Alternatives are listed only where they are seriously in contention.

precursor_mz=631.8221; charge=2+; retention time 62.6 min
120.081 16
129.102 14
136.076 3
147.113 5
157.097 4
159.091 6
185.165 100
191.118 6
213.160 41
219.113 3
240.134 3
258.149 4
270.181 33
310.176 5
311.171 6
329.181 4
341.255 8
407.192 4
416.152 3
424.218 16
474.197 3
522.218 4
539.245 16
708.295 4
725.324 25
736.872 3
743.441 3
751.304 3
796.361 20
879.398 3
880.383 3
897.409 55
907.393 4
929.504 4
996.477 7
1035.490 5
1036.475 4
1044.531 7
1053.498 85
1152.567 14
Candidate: FADGEINVRIE (tentative, 60%)
Annotated peaks:
| m/z | ion |
|---|---|
| 120.081 | imm(F) |
| 191.118 | a2 |
| 219.113 | b2 |
| 743.441 | y6 |
| 929.504 | y8 |
| 1044.531 | y9 |

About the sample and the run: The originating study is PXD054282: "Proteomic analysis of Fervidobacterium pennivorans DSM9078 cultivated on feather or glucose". Source species: Fervidobacterium pennivorans DSM 9078. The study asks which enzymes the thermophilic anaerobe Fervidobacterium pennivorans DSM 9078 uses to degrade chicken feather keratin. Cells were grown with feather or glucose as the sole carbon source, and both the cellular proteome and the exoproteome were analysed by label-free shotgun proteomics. Sample conditions: strain: DSM 9078; genome: CP003260. Proteins were digested with trypsin. The experiment used Orbitrap Exploris 480 as its mass spectrometer.